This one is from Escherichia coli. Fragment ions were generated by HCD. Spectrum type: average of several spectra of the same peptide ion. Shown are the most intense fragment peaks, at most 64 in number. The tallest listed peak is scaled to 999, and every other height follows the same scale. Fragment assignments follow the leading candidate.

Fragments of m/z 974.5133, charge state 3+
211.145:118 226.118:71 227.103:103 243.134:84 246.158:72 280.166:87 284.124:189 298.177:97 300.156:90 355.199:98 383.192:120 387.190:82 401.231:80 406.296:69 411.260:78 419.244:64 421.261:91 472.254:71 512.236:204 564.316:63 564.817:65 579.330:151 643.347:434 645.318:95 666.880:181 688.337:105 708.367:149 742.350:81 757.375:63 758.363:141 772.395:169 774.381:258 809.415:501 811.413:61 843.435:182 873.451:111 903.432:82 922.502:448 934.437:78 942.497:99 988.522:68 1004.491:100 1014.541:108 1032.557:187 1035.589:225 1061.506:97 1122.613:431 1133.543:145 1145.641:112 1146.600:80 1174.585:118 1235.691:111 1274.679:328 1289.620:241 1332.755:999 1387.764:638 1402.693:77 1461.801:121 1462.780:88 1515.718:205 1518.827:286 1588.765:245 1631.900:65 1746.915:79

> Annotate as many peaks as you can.
y2 246.158
int PLS-H2O 280.166
int GEP 284.124
int PLS 298.177
int LGE 300.156
int PLSL 411.260
y5 579.330
y12++ 666.880
y6 708.367
y7 809.415
y8 922.502
y9 1035.589
y10 1122.613
y11 1235.691
y12 1332.755
y13 1461.801
y13 isotope 1462.780
y14 1518.827
y15 1631.900
y16 1746.915

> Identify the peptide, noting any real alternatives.
GTGK(+42.05)WTSQSSLDLGEPLSLITESVFAR [high]

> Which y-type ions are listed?
y2, y5, y6, y7, y8, y9, y10, y11, y12, y13, y14, y15 and y16.

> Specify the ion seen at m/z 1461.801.
The peak at m/z 1461.801 is assigned to y13, which represents the last 13 residues (EPLSLITESVFAR), charge 1+.